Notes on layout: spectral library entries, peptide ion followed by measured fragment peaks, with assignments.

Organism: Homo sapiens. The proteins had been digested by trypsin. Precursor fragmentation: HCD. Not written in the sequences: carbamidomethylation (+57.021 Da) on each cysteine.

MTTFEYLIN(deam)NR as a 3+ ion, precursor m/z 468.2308
1388.11 (int. 22)
886.39 (int. 25)
884.40 (int. 27)
793.42 (int. 63) y6
773.32 (int. 29) b6
771.30 (int. 97)
755.32 (int. 67) b6-H2O
737.30 (int. 66)
638.33 (int. 81)
630.36 (int. 139) y5
629.38 (int. 79)
621.30 (int. 72)
620.40 (int. 28)
610.25 (int. 104) b5
608.24 (int. 127)
592.24 (int. 26) b5-H2O
549.36 (int. 23)
545.34 (int. 86)
517.28 (int. 666) y4
516.29 (int. 228)
510.27 (int. 220)
500.25 (int. 26) y4-NH3
479.21 (int. 76)
478.99 (int. 36)
465.97 (int. 31)
455.97 (int. 64)
454.99 (int. 183)
453.21 (int. 23)
445.72 (int. 32)
440.18 (int. 97) int. FEY
427.17 (int. 24)
405.39 (int. 23)
404.19 (int. 676) y3
403.21 (int. 140)
387.16 (int. 72) y3-NH3
386.18 (int. 26) y3-H2O
381.16 (int. 36)
378.17 (int. 61) int. TFE
364.02 (int. 25)
363.20 (int. 76)
360.16 (int. 28) int. TFE-H2O
332.16 (int. 22)
316.13 (int. 82) b3-H2O
299.11 (int. 29)
289.16 (int. 999) y2
277.12 (int. 103) int. FE
272.14 (int. 138) y2-NH3
271.11 (int. 177)
259.14 (int. 82) y4++
250.99 (int. 33)
249.16 (int. 28)
249.12 (int. 73) int. TF
239.09 (int. 32)
233.10 (int. 27) b2
231.11 (int. 22) int. TF-H2O
221.13 (int. 85) int. TF-CO
199.18 (int. 35)
185.17 (int. 26)
175.12 (int. 150) y1
160.08 (int. 59)
136.08 (int. 504) immonium Y
129.10 (int. 28)
120.08 (int. 127) immonium F
110.07 (int. 28)
Certainty: 0.99

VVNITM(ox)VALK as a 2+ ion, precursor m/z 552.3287
1015.55 (int. 33)
1004.59 (int. 43) y9
933.40 (int. 48)
905.51 (int. 689) y8
900.50 (int. 44)
888.49 (int. 61) y8-NH3
870.49 (int. 52)
841.51 (int. 446) y8-CH4SO
834.33 (int. 81)
801.46 (int. 52)
791.47 (int. 181) y7
785.48 (int. 68)
759.41 (int. 35)
757.41 (int. 71)
754.42 (int. 42)
727.47 (int. 84) y7-CH4SO
686.41 (int. 49)
678.39 (int. 505) y6
668.40 (int. 49)
646.32 (int. 63)
614.39 (int. 177) y6-CH4SO
577.34 (int. 73) y5
575.29 (int. 44)
557.37 (int. 142)
532.28 (int. 31)
513.34 (int. 33) y5-CH4SO
492.95 (int. 108)
491.96 (int. 48)
482.31 (int. 52)
454.97 (int. 88)
446.24 (int. 38)
432.93 (int. 107)
431.93 (int. 44)
430.30 (int. 70) y4
421.75 (int. 35)
419.19 (int. 43) int. TM(ox)VA
369.22 (int. 44)
348.92 (int. 77)
348.16 (int. 49) int. TM(ox)V
347.23 (int. 50)
346.93 (int. 66)
332.95 (int. 46)
331.23 (int. 94) y3
330.95 (int. 94)
313.19 (int. 290) b3
294.18 (int. 52)
260.20 (int. 51) y2
235.09 (int. 37)
234.14 (int. 44)
228.13 (int. 65) int. NI
214.12 (int. 97) int. VN
211.14 (int. 50)
200.14 (int. 189) int. NI-CO
199.14 (int. 388) b2
183.15 (int. 44)
173.09 (int. 44)
171.15 (int. 999) a2
147.11 (int. 100) y1
145.10 (int. 32)
136.08 (int. 47)
130.09 (int. 62) y1-NH3
129.10 (int. 113) y1-H2O
120.08 (int. 61)
110.07 (int. 35)
Certainty: 0.99